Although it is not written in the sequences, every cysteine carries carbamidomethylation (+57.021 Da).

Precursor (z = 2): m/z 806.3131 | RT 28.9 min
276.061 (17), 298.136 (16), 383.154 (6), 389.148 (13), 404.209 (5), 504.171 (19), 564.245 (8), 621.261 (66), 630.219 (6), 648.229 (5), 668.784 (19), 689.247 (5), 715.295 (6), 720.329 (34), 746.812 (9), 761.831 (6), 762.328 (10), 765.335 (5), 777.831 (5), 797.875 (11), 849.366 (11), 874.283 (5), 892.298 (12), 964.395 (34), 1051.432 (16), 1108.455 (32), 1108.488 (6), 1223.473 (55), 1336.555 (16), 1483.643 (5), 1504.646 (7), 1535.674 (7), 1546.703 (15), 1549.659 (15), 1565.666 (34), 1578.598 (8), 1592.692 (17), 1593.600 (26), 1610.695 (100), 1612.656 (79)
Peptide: DCLDGSDEVGCDAAK (high)
Mods: only the fixed ones
Calculated mass: 1610.6189 Da
Bond coverage: 10 of 14
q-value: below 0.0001
Protein: Low-density lipoprotein receptor-related protein 2-like (LOC116048902, A0A8C9XQ48)
Protein positions: 1086-1100
Observed mass: 1610.612 Da
Residues whose order the peaks leave open: D1-C2, D12-K15
Fragment ions:
276.061 17 b2
298.136 16 unassigned
383.154 6 unassigned
389.148 13 b3
404.209 5 y4
504.171 19 b4
564.245 8 y5
621.261 66 y6
630.219 6 b6-H2O
648.229 5 b6
668.784 19 y13++
689.247 5 unassigned
715.295 6 unassigned
720.329 34 y7
746.812 9 unassigned
761.831 6 unassigned
762.328 10 unassigned
765.335 5 unassigned
777.831 5 unassigned
797.875 11 unassigned
849.366 11 y8
874.283 5 b8-H2O
892.298 12 b8
964.395 34 y9
1051.432 16 y10
1108.455 32 y11
1108.488 6 unassigned
1223.473 55 y12
1336.555 16 y13
1483.643 5 unassigned
1504.646 7 unassigned
1535.674 7 unassigned
1546.703 15 unassigned
1549.659 15 unassigned
1565.666 34 unassigned
1578.598 8 unassigned
1592.692 17 unassigned
1593.600 26 unassigned
1610.695 100 unassigned
1612.656 79 unassigned

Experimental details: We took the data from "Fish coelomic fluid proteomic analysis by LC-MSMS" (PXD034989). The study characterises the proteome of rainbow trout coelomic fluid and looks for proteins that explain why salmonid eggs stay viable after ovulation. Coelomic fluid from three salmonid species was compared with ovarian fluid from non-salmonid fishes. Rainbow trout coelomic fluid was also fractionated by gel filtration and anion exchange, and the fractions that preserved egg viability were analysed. The digestion used trypsin. What were the spectra measured on? timsTOF Pro.